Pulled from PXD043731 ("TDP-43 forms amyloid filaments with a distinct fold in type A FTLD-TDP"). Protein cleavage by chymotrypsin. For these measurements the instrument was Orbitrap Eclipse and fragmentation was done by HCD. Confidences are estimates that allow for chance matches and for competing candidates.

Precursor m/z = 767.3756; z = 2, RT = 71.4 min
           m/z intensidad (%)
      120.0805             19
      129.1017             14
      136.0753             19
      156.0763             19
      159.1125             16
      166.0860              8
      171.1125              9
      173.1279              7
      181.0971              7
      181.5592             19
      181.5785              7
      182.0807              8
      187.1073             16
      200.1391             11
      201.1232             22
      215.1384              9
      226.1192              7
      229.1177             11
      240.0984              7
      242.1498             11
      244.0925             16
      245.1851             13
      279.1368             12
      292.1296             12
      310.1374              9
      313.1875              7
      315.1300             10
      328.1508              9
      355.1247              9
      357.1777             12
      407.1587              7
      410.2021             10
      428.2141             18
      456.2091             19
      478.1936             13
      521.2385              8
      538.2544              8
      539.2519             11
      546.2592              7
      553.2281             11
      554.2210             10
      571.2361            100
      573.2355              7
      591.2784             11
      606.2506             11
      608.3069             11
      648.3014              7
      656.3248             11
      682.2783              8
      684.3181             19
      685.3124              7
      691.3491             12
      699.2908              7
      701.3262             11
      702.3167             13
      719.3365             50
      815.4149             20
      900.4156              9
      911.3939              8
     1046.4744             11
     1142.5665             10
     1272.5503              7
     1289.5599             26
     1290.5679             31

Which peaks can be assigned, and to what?
- y2, 245.1851
- y7, 815.4149
- b2, 171.1125
- b3, 242.1498
- b4, 313.1875
- b5, 428.2141
- b6, 591.2784
- b7, 719.3365
- b10, 1046.4744
- b12, 1289.5599
- b5-H2O, 410.2021
- b7-H2O, 701.3262
- b7-NH3, 702.3167
- b9-NH3, 900.4156
- b12-NH3, 1272.5503
- internal PTE-H2O, 310.1374
- internal GAAD, 315.1300
- internal PTE, 328.1508
- internal QDI, 357.1777
- internal DYQ, 407.1587
- internal QPTE, 456.2091
- internal ADYQ, 478.1936
- internal PTEQD, 571.2361
- internal PTEQDI, 684.3181
- imm(Y), 136.0753
- b12 isotope, 1290.5679

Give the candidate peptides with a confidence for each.
IGAADYQPTEQDIL (confidence 99%)